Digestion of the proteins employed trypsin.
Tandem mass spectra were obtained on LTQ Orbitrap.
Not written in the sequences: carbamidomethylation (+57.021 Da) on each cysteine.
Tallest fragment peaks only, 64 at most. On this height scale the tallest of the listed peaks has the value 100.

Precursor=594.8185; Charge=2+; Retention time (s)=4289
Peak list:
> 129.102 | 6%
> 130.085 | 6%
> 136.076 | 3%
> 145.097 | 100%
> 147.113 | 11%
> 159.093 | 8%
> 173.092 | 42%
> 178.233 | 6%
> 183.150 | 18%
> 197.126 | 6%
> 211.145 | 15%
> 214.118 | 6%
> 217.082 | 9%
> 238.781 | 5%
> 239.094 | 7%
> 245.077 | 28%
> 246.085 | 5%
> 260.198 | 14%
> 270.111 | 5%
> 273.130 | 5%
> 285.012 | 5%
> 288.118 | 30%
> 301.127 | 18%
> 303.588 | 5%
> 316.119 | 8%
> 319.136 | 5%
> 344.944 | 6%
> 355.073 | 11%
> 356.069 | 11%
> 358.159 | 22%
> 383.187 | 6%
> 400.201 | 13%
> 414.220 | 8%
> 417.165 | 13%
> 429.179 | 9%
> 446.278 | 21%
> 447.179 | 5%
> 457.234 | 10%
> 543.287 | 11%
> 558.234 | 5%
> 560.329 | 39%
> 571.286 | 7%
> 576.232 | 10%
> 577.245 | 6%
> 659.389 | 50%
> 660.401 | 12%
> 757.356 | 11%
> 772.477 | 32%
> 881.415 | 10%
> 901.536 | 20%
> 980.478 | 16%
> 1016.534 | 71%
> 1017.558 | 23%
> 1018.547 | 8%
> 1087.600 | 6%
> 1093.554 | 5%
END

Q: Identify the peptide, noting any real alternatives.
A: TADEIVNWLK, confident, 99%

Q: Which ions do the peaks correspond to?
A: y1-H2O = 129.102, y1-NH3 = 130.085, a2 = 145.097, y1 = 147.113, immonium W = 159.093, b2 = 173.092, int(VN) = 214.118, int(DE-CO) = 217.082, int(DE) = 245.077, y2 = 260.198, b3-H2O = 270.111, b3 = 288.118, int(DEI) = 358.159, int(VNW) = 400.201, b4 = 417.165, y3 = 446.278, int(DEIV) = 457.234, y4-NH3 = 543.287, y4 = 560.329, y5 = 659.389, y6 = 772.477, y8 = 1016.534

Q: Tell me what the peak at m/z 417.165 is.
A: The peak at m/z 417.165 comes from b4, that is, the first 4 residues (TADE), charge 1+.

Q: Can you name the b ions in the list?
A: b2, b3 and b4.

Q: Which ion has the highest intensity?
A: The signal at m/z 145.097 is annotated a2: the first 2 residues (TA), charge 1+, minus CO.